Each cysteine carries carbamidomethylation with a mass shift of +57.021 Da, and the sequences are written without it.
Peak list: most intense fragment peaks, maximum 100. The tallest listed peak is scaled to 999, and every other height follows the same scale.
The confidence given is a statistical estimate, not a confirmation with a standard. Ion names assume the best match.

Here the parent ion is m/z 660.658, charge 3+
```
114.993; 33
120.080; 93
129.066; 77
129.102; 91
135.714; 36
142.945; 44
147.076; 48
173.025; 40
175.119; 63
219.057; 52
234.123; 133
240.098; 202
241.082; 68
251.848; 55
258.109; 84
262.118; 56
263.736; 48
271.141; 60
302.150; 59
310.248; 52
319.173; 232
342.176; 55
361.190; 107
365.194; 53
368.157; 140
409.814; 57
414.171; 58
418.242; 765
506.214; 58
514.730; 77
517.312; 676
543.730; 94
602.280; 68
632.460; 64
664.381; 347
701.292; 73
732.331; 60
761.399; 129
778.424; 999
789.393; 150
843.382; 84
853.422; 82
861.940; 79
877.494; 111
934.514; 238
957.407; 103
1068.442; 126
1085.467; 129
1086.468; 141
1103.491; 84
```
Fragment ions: imm(F) 120.080, int AG 129.066, y1 175.119, int NF-CO 234.123, b2-H2O 240.098, b2-NH3 241.082, b2 258.109, int NF 262.118, int GVN 271.141, y3-NH3 302.150, y3 319.173, int NAGV 342.176, int VNF 361.190, b3-H2O 368.157, y4 418.242, b9-H2O^2+ 514.730, y5 517.312, b10-NH3^2+ 543.730, y6 664.381, b6 732.331, y7-NH3 761.399, y7 778.424, y15-NH3^2+ 789.393, y16-NH3^2+ 853.422, y16^2+ 861.940, y8 877.494, y9 934.514, b8-H2O 957.407, b10-H2O 1085.467, b10-NH3 1086.468, b10 1103.491
Sequence: EQQSKMENAGVNFVVSGR
Confidence: firm, 99%
Mods: none
Elemental formula: C82H134N26O29S
Calculated monoisotopic mass: 1978.9531 Da
Matched intensity: 83%
Bond coverage: 10 of 17
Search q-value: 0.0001
Order not fixed by the main ion series: E1-Q2, Q3-M6, E7-A9, S16-G17

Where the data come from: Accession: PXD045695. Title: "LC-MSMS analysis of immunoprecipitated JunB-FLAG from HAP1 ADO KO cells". The sample was sourced from Homo sapiens. The sample: strain: HAP1; material: cells; genotype: ADO knockout, transfected with JUNB-FLAG plasmid; health: chronic myelogenous leukemia derived cell line; treatment: non-targeting control siRNA; dose: 25 nM siRNA; medium: IMDM; extract: JUNB-FLAG immunoprecipitation (Flag-Trap), Arg-C digest. Precursors were fragmented using HCD; instrument: Orbitrap Eclipse.